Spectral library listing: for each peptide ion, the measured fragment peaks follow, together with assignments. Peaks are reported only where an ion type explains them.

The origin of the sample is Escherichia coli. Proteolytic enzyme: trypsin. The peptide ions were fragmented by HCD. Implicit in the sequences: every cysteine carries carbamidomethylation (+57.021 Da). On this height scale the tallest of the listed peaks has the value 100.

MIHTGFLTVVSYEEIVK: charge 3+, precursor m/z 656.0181
246.182 | 11 "y2";
278.126 | 12 "HTG-H2O internal";
296.134 | 29 "HTG internal";
382.189 | 14 "b3";
422.154 | 10 "YEE internal";
442.226 | 23 "b8-H2O²⁺";
509.189 | 25 "SYEE internal";
617.346 | 24 "y5";
687.328 | 35 "b6";
780.420 | 37 "y6";
800.411 | 23 "b7";
867.447 | 100 "y7";
883.448 | 73 "b8-H2O";
901.459 | 34 "b8";
966.513 | 53 "y8";
982.515 | 21 "b9-H2O";
1000.536 | 16 "b9";
1065.589 | 11 "y9"
Assignment confidence: near certain